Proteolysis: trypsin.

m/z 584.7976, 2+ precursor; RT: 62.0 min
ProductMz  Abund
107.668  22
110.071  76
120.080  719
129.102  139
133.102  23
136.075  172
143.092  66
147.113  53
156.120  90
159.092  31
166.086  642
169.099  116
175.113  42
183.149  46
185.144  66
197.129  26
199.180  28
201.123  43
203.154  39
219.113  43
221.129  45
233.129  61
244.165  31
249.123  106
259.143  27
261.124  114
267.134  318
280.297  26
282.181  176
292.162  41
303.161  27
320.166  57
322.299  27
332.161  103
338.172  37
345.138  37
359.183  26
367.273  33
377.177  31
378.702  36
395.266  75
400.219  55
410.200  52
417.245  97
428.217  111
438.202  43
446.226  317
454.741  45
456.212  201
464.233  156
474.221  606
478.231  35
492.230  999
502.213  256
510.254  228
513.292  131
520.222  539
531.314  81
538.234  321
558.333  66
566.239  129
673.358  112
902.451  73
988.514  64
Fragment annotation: 120.080 = imm(F); 166.086 = y1; 267.134 = y2; 282.181 = internal-PAL; 136.075 = imm(Y); 261.124 = b2; 673.358 = b6; 249.123 = y2-H2O; 332.161 = b3; 395.266 = internal-PALL; 558.333 = b5; 233.129 = a2; 345.138 = internal-DTGA; 338.172 = y3; 478.231 = y5-H2O; 377.177 = y4-H2O
Matches:
1. YPALLDTGATF - 99%
Molecular formula: C55H81N11O17
Calculated monoisotopic mass: 1167.5812 Da
Mass error: -0.5 ppm
Matched intensity: 32%
Backbone bonds with an ion: 7 of 10
Neutral mass: 1167.581 Da
Order not fixed by the main ion series: Y1-P2, T7-G8